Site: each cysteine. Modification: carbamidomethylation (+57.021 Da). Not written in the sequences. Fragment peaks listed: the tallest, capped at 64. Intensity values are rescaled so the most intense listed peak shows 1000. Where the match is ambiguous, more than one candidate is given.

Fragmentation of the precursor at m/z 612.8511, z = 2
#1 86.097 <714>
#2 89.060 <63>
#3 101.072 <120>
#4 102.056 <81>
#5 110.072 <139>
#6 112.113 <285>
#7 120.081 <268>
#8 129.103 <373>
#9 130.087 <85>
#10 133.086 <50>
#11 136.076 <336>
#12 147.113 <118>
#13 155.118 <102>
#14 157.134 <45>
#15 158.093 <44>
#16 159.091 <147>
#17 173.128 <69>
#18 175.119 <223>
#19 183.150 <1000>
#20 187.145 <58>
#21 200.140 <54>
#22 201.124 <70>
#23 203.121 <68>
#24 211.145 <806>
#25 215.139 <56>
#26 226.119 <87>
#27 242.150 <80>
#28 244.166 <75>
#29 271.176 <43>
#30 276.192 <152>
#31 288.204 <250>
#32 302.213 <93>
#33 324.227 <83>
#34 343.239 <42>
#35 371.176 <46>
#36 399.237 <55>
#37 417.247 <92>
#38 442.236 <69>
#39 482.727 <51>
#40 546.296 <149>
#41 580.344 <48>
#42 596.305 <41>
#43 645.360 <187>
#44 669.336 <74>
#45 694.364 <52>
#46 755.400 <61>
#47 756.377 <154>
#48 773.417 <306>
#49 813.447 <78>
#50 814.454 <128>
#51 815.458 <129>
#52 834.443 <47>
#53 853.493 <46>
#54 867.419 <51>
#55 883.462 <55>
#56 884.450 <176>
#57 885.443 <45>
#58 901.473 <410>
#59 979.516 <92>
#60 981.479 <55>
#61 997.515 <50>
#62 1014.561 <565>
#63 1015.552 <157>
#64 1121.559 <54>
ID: [Delta:H(2)C(2)]-ALLQQVEELR
Est. probability: 0.85
Intensity explained: 56%; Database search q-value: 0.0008; Order not fixed by the main ion series: A1-L2, V6-E7
Ions assigned: 183.150 is a2 | 211.145 is b2 | 86.097 is immonium L/I | 1014.561 is y8 | 901.473 is y7 | 773.417 is y6 | 288.204 is y2 | 175.119 is y1 | 645.360 is y5 | 884.450 is y7-NH3 | 101.072 is immonium Q | 417.247 is y3 | 324.227 is b3 | 102.056 is immonium E | 242.150 is LQ internal | 442.236 is y7-H2O++ | 755.400 is y6-H2O | 399.237 is y3-H2O | 883.462 is y7-H2O | 580.344 is b5 | 158.093 is y1-NH3 | 271.176 is y2-NH3

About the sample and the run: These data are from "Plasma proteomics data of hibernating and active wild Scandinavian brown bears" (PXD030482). Source species: Ursus arctos arctos. Conditions of this sample: material: blood plasma (EDTA); extract: 50K MWCO filter permeate. The proteins underwent trypsin digestion. Acquisition: HCD on Q Exactive HF.